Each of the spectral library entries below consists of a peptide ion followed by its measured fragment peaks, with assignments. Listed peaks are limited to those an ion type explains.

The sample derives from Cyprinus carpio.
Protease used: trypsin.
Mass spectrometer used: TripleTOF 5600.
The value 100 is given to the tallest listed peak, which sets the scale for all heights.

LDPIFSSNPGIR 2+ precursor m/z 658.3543
175.117:17.9 (y1)
229.120:17.9 (b2)
326.171:17.9 (b3)
358.211:13.5 (internal PIF)
643.357:22.3 (y6)
730.384:31.2 (y7)
877.460:100.0 (y8)
973.502:13.0 (y9-NH3)
990.536:17.4 (y9)
1087.594:17.9 (y10)
Probability correct: 99%

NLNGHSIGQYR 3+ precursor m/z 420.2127
200.141:19.5 (a2)
338.183:68.1 (y2)
507.249:38.9 (y9-H2O^2)
516.255:40.0 (y9^2)
523.257:89.2 (y4)
534.251:20.5 (b10-NH3^2)
636.347:68.1 (y5)
723.370:100.0 (y6)
860.446:24.0 (y7)
Probability correct: 99%